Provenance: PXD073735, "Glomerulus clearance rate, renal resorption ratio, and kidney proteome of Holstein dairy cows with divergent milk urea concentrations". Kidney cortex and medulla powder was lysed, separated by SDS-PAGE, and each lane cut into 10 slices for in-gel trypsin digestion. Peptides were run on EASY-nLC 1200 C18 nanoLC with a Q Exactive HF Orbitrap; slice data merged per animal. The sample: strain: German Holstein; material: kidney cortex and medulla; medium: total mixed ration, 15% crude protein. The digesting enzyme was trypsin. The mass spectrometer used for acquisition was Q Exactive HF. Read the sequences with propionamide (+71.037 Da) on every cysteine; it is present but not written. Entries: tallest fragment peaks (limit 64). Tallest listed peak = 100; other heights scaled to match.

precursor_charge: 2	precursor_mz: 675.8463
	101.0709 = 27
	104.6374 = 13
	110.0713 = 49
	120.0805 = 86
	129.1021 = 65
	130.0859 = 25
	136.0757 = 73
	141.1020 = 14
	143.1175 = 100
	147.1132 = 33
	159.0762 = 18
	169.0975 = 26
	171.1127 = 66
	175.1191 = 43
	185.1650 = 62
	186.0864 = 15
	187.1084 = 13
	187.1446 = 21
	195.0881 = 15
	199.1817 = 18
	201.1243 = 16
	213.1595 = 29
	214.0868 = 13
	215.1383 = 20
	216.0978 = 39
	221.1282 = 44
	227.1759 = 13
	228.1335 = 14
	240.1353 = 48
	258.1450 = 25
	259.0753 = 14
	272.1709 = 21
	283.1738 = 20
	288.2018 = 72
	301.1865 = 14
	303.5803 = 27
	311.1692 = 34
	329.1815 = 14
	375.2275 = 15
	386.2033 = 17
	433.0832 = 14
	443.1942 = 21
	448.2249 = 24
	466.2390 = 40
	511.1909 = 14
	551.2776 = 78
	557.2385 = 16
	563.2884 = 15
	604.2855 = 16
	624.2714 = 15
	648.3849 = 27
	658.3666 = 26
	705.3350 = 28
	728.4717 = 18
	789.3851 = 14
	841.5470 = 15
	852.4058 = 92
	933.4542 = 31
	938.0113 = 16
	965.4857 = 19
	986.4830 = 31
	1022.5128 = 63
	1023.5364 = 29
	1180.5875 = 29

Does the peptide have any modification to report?
Nope.

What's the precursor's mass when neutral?
1349.678 Da = 2 × (m/z − 1.00728).

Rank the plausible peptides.
GLSAGIFTNDIDK
Probability correct: 99%

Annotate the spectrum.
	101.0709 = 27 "?"
	104.6374 = 13 "?"
	110.0713 = 49 "?"
	120.0805 = 86 "imm F"
	129.1021 = 65 "y1-H2O"
	130.0859 = 25 "y1-NH3"
	136.0757 = 73 "?"
	141.1020 = 14 "?"
	143.1175 = 100 "a2"
	147.1132 = 33 "y1"
	159.0762 = 18 "?"
	169.0975 = 26 "?"
	171.1127 = 66 "b2"
	175.1191 = 43 "?"
	185.1650 = 62 "?"
	186.0864 = 15 "?"
	187.1084 = 13 "?"
	187.1446 = 21 "?"
	195.0881 = 15 "?"
	199.1817 = 18 "?"
	201.1243 = 16 "?"
	213.1595 = 29 "?"
	214.0868 = 13 "?"
	215.1383 = 20 "?"
	216.0978 = 39 "int SAG"
	221.1282 = 44 "?"
	227.1759 = 13 "?"
	228.1335 = 14 "?"
	240.1353 = 48 "b3-H2O"
	258.1450 = 25 "b3"
	259.0753 = 14 "?"
	272.1709 = 21 "?"
	283.1738 = 20 "?"
	288.2018 = 72 "?"
	301.1865 = 14 "a4"
	303.5803 = 27 "?"
	311.1692 = 34 "b4-H2O"
	329.1815 = 14 "b4"
	375.2275 = 15 "y3"
	386.2033 = 17 "b5"
	433.0832 = 14 "?"
	443.1942 = 21 "?"
	448.2249 = 24 "?"
	466.2390 = 40 "?"
	511.1909 = 14 "?"
	551.2776 = 78 "?"
	557.2385 = 16 "?"
	563.2884 = 15 "?"
	604.2855 = 16 "y5"
	624.2714 = 15 "?"
	648.3849 = 27 "?"
	658.3666 = 26 "?"
	705.3350 = 28 "y6"
	728.4717 = 18 "?"
	789.3851 = 14 "?"
	841.5470 = 15 "?"
	852.4058 = 92 "y7"
	933.4542 = 31 "?"
	938.0113 = 16 "?"
	965.4857 = 19 "y8"
	986.4830 = 31 "?"
	1022.5128 = 63 "y9"
	1023.5364 = 29 "?"
	1180.5875 = 29 "y11"

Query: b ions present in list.
b2, b3, b4 and b5.

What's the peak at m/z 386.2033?
m/z 386.2033, ion b5, the first 5 residues (GLSAG), charge 1+.